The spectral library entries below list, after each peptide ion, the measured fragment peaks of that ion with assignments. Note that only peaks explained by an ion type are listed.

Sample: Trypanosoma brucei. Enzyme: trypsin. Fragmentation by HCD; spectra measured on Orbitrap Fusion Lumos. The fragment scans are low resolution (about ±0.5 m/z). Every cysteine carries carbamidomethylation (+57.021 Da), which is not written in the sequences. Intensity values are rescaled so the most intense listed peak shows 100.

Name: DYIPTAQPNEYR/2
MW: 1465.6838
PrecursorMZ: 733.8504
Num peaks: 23
136.08 13 Imm-Y
157.15 4 y1-H2O
158.14 5 y1-NH3
175.11 15 y1
251.19 58 a2
279.13 39 b2
338.26 10 y2
538.49 21 y9^2+
581.32 4 y4
678.42 42 y5
679.41 14 y5 M+1
806.49 12 y6
807.47 5 y6 M+1
860.50 4 y7-NH3
868.56 5 b8-H2O
877.49 21 y7
878.47 8 y7 M+1
978.59 19 y8
979.58 9 y8 M+1
1057.61 4 y9-H2O
1058.61 6 y9-NH3
1075.60 100 y9
1076.61 48 y9 M+1
Probability correct: 99%

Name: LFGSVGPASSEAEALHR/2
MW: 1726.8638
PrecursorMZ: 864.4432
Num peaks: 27
175.08 44 y1
233.20 26 a2
261.17 27 b2
312.27 23 y2
318.21 17 b3
377.20 12 a4
387.23 20 b4-H2O
405.27 13 b4
425.30 10 y3
496.30 21 y4
561.32 23 b6
584.38 23 y11^2+
625.36 11 y5
696.42 21 y6
697.37 11 y6 M+1
825.50 14 y7
855.38 14 parent-H2O^2+
912.50 24 y8
999.56 30 y9
1000.53 17 y9 M+1
1070.53 14 y10
1167.68 59 y11
1168.65 32 y11 M+1
1224.66 100 y12
1225.66 52 y12 M+1
1323.71 16 y13
1467.79 14 y15
Probability correct: 99%

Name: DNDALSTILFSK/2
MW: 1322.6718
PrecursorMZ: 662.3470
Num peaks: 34
120.14 11 Imm-F
129.11 17 y1-H2O
147.10 19 y1
202.11 11 a2
212.08 15 b2-H2O
213.07 21 b2-NH3
216.16 10 y2-H2O
230.07 52 b2
234.15 38 y2
327.14 17 b3-H2O
328.14 39 b3-NH3
345.15 100 b3
381.23 64 y3
382.21 11 y3 M+1
399.15 28 b4-NH3
400.11 7 b4-NH3 M+1
416.14 35 b4
417.17 8 b4 M+1
494.32 40 y4
495.27 14 y4 M+1
501.29 8 a5
512.26 8 b5-NH3
529.29 9 b5
607.45 12 y5
708.48 18 y6
777.47 8 y7-H2O
795.55 66 y7
796.55 28 y7 M+1
908.63 38 y8
909.60 19 y8 M+1
979.68 17 y9
980.68 9 y9 M+1
1094.70 11 y10
1095.69 7 y10 M+1
Probability correct: 99%

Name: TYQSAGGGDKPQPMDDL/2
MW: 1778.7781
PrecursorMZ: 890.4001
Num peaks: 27
237.15 100 a2
247.09 15 b2-H2O or y2
265.15 27 b2
362.13 10 y3
393.24 15 b3
462.22 16 b4-H2O
480.18 11 b4
572.29 9 y5-H2O
590.31 79 y5
798.43 21 y7-NH3
815.38 37 y7
816.43 12 y7 M+1
881.55 11 parent-H2O^2+
926.50 12 y8-NH3
943.57 14 y8
1098.55 8 y10-NH3
1172.61 18 y11
1173.64 11 y11 M+1
1190.66 18 b12
1191.59 12 b12 M+1
1229.65 47 y12
1230.60 35 y12 M+1
1282.66 14 y13-H2O
1300.66 26 y13
1301.72 19 y13 M+1
1387.77 38 y14
1388.77 30 y14 M+1
Probability correct: 99%

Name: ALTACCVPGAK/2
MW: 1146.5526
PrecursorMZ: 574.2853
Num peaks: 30
129.12 19 y1-H2O
147.11 11 y1
157.16 51 a2
185.17 26 b2
201.14 6 y2-NH3
218.19 5 y2
257.19 8 y3-H2O
258.13 12 a3 or y3-NH3
268.16 13 b3-H2O
275.22 11 y3
286.14 11 b3
329.20 10 a4
354.26 8 y4-H2O
357.18 6 b4
372.24 100 y4
373.25 14 y4 M+1
396.30 12 y7^2+
453.33 5 y5-H2O
471.34 13 y5
517.27 7 b5
565.31 9 parent-H2O^2+
631.36 12 y6
758.44 13 b7-H2O
759.42 6 b7-H2O M+1
791.45 22 y7
792.43 10 y7 M+1
862.46 15 y8
863.45 6 y8 M+1
963.52 15 y9
964.51 7 y9 M+1
Probability correct: 99%